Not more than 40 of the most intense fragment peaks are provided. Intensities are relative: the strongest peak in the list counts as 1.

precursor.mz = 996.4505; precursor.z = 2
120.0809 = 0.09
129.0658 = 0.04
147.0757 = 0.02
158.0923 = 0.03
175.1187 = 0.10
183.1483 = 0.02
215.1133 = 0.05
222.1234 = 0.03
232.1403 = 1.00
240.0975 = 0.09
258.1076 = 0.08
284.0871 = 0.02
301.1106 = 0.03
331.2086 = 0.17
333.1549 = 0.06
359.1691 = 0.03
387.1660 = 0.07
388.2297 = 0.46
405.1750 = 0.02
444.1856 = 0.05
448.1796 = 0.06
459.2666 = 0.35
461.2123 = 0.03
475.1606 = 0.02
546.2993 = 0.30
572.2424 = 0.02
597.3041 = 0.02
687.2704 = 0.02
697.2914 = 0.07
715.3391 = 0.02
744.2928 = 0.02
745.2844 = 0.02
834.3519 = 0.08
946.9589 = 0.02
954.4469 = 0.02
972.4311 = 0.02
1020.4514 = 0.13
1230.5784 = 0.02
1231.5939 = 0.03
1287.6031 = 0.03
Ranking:
- EQFGQDGPISVHC(triox)SAGVGR (confidence 90%)
PTMs: trioxidation on C13
Chemical formula: C81H126N26O31S
Precursor mass error: +3.1 ppm
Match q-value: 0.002
Residues the ladder does not order: E1-Q2, G4-D6, P8-I9, S10-V11
Peak labels: [(232.14, "y2"), (388.23, "y4"), (459.27, "y5"), (546.30, "y6"), (331.21, "y3"), (1020.45, "y10"), (175.12, "y1"), (120.08, "imm(F)"), (240.10, "b2-H2O"), (258.11, "b2"), (834.35, "y8"), (697.29, "y7"), (387.17, "b3-H2O"), (448.18, "int FGQD"), (333.15, "int QFG"), (215.11, "y2-NH3"), (444.19, "b4-H2O"), (129.07, "int AG"), (158.09, "y1-NH3"), (1287.60, "y13"), (461.21, "int QFGQ"), (572.24, "b5-H2O"), (744.29, "b7-H2O"), (745.28, "b7-NH3"), (687.27, "b6-H2O"), (405.18, "b3"), (475.16, "int SVHC(triox)"), (1230.58, "y12")]

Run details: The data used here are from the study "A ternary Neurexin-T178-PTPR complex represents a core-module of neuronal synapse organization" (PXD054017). The study covers Mus musculus and Rattus norvegicus. Digestion was done with trypsin.